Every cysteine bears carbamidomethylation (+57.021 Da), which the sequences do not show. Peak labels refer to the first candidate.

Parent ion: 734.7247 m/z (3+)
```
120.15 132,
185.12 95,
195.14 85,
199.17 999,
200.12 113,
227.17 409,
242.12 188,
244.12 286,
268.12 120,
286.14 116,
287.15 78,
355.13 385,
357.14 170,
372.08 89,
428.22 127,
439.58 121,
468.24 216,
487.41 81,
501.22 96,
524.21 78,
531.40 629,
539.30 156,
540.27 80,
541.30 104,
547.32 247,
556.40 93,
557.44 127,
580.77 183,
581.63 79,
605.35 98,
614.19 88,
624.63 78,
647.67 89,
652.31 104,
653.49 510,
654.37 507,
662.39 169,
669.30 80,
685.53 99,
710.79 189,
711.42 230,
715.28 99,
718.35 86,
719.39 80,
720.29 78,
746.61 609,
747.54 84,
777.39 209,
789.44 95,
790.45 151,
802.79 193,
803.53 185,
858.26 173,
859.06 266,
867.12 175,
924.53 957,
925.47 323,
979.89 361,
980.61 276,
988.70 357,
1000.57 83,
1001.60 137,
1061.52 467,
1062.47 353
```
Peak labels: 195.14 [y3 2+], 547.32 [y5], 662.39 [y6], 777.39 [y7], 1061.52 [y9], 531.40 [y9 2+], 580.77 [y10 2+], 710.79 [y12 2+], 746.61 [y13 2+], 867.12 [y15 2+], 988.70 [y17 2+], 227.17 [b2], 711.42 [b6], 199.17 [a2], 924.53 [y8 or y16 2+], 120.15 [Imm-F], 1062.47 [y9 isotope]
Sequence: ILQDQLALFVHFDDSALTR
Confidence: 0.50
Alternative assignments: ILQDQLALFVHFDDSAITR, probability 0.50
The I/L forms fit the peaks equally well.

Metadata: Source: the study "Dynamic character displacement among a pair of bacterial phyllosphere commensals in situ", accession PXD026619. The study covers Rhizobium sp. Leaf68 and Sphingomonas sp. Leaf257. Proteolysis: trypsin. These are HCD spectra acquired on Orbitrap Fusion. Fragments were measured at unit resolution, so match them within 0.5 m/z.